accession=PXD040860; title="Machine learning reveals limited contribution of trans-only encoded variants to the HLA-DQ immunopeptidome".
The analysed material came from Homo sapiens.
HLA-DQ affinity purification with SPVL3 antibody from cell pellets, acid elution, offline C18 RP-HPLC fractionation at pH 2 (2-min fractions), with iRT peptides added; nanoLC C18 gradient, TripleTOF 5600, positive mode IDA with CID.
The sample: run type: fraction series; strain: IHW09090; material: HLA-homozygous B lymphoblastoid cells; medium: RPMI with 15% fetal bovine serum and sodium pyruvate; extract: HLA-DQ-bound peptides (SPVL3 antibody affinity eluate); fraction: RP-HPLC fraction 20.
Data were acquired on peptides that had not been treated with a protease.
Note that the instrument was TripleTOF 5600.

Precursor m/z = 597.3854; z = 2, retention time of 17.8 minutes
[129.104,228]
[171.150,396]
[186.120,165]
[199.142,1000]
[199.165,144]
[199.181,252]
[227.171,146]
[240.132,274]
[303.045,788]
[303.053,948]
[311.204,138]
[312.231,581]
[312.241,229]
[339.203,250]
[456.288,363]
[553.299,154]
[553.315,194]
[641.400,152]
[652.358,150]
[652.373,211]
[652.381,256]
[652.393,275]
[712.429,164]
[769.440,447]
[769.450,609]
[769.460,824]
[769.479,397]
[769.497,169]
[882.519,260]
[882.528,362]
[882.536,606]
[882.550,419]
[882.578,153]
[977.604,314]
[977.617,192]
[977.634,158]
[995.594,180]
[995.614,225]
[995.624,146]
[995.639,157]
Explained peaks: 171.150 a2, 199.142 b2, 312.231 b3, 339.203 int. PAAV, 456.288 y5, 641.400 y7, 712.429 y8, 769.460 y9, 882.536 y10, 977.617 b11, 995.624 y11
Shortlist:
- VVIIGAGKPAAVV, probability 99%
Mods: none
Precursor mass error: +1.6 ppm
Matched intensity: 36%
Cleavages seen: 7 of 12
Protein: Neutral alpha-glucosidase AB (GANAB, Q14697)
Position in protein: 892-904
Observed mass: 1192.756 Da